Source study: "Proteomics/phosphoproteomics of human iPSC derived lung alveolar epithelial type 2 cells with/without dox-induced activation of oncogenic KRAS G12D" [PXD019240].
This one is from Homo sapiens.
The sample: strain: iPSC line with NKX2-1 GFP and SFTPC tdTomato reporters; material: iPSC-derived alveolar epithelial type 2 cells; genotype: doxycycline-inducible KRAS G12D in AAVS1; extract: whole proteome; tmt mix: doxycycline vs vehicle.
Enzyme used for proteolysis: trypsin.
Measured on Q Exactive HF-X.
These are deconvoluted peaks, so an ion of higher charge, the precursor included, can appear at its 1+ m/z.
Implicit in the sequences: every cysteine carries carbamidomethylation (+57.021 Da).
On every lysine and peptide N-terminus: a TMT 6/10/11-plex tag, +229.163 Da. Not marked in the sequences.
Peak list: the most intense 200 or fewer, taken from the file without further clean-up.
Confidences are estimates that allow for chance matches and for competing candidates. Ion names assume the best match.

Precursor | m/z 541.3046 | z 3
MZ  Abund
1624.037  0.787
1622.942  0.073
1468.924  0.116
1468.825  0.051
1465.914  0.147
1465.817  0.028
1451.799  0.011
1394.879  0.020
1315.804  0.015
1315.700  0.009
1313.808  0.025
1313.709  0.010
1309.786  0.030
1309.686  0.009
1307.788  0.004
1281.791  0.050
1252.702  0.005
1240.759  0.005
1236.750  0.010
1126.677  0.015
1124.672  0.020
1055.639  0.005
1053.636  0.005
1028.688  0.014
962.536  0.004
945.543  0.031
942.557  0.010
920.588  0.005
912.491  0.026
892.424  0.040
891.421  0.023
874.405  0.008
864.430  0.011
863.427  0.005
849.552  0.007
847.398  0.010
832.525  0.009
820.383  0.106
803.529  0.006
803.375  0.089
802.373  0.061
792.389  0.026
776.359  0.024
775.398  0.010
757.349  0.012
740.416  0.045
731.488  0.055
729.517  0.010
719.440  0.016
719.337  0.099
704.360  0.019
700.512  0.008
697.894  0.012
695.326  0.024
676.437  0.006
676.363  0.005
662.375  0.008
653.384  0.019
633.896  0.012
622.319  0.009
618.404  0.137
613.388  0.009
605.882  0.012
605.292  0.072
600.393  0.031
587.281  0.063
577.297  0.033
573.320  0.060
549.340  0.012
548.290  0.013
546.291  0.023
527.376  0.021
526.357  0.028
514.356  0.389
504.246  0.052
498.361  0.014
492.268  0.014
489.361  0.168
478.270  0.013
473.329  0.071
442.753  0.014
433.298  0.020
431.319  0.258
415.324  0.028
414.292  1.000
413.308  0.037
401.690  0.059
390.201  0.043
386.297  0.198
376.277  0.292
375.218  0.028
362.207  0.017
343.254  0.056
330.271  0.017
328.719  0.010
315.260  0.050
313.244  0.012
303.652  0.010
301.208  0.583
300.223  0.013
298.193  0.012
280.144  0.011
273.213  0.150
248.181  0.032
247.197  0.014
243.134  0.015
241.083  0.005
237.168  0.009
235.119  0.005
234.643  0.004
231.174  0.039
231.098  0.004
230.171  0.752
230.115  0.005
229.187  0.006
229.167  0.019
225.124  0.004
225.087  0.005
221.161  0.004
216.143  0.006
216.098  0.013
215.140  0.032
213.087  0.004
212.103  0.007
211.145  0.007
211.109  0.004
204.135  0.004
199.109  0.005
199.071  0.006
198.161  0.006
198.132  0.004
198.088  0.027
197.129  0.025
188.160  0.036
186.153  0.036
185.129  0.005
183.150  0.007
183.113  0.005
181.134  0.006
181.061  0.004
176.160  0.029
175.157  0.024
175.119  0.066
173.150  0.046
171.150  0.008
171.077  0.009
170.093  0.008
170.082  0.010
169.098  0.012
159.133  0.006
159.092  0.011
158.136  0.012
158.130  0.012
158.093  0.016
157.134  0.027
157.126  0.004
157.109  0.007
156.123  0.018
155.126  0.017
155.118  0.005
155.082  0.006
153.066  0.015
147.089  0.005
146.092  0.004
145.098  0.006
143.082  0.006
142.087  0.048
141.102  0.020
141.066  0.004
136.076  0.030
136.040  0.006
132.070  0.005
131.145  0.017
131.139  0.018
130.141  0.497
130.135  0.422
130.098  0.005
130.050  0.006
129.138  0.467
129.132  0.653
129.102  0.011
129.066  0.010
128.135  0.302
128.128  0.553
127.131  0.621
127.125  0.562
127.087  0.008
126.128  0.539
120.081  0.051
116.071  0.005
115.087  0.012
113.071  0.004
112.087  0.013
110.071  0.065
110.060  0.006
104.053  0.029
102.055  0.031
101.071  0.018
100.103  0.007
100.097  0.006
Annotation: y1 at 376.277, y2 at 489.361, y3 at 618.404, y4 at 731.488, b1 at 390.201, b2 at 504.246, b3 at 605.292, b4 at 719.337, b5 at 820.383, b6 at 891.421, y3-H2O at 600.393, b3-H2O at 587.281, b5-H2O at 802.373, a1 at 362.207, a3 at 577.297, a5 at 792.389, a6 at 863.427, Imm-E at 102.055, tag ion at 230.171, reporter at 126.128, reporter at 127.125, reporter at 127.131, reporter at 128.128, reporter at 128.135, reporter at 129.132, reporter at 129.138, reporter at 130.135, reporter at 130.141, reporter at 131.139, reporter at 131.145, tag ion 13C at 231.174
Call: CNTNTAIELK
Certainty: 99%
Mods: only the fixed ones; Molecular formula: C63[13C]8H122N16[15N]2O22S; Monoisotopic mass: 1620.8911 Da; Error: +0.5 ppm; Share of listed intensity explained: 52%; Bond coverage: 9 of 9; Organism: Homo sapiens; Measured neutral mass: 1620.892 Da; Residues whose order the peaks leave open: none